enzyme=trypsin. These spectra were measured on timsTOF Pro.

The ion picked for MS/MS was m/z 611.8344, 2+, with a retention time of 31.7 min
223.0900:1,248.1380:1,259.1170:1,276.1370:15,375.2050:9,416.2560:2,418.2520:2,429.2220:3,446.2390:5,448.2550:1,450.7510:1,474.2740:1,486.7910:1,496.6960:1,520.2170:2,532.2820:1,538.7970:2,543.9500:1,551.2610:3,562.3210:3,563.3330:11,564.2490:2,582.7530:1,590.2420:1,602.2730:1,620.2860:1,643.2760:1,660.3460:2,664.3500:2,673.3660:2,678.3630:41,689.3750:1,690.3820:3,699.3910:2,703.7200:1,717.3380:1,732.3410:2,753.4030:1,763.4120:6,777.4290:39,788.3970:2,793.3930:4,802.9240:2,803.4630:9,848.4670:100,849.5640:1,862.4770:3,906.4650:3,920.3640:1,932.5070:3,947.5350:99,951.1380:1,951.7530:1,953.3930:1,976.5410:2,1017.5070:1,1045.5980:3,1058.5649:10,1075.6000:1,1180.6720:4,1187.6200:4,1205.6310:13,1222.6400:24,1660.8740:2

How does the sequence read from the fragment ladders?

Since the precursor at m/z 611.8344 has charge 2+, its neutral mass is 1221.654 Da.

y series, reading in from the C-terminus, initial value water plus a proton (19.018):
y? 416.2560: +397.2382 = a gap, left open
y? 563.3330: +147.0770 = F
y? 678.3630: +115.0300 = D
y? 777.4290: +99.0660 = V
y? 848.4670: +71.0380 = A
y? 947.5350: +99.0680 = V
y? 1075.6000: +128.0650 = Q
From the last y ion to the intact peptide (MH+): 147.06 = F

From a start of one proton (1.007), the b ions read from the N-terminal end:
b2 276.1370: +275.1297 = a mass that would fit F + Q, or K + M(+15.99)
b3 375.2050: +99.0680 = V
b4 446.2390: +71.0340 = A
b6 660.3460: +214.1070 = a mass that would fit D + V
b8 906.4650: +246.1190 = a mass that would fit F + V, or M(+15.99) + V
Last b -> MH+ - H2O (whole peptide): 298.19 = a gap, left open

Across the two ladders, b 906.4650 to the complement of y 416.2560: 99.05 = V

Combined: FQVAVDFV[298.19]. These steps give only the mass of each gap.

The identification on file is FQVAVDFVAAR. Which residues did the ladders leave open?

298.19 Da is AAR, whose residues add up to 298.175.
Total: 1221.651 Da calculated, 1221.654 Da from the precursor.

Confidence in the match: very strong, 99%
Peaks accounted for:
m/z 416.26: y4
m/z 563.33: y5
m/z 678.36: y6
m/z 777.43: y7
m/z 848.47: y8
m/z 947.54: y9
m/z 474.27: y9++
m/z 1075.60: y10
m/z 276.14: b2
m/z 375.21: b3
m/z 446.24: b4
m/z 660.35: b6
m/z 906.47: b8
m/z 1058.56: y10-NH3
m/z 429.22: b4-NH3
m/z 248.14: a2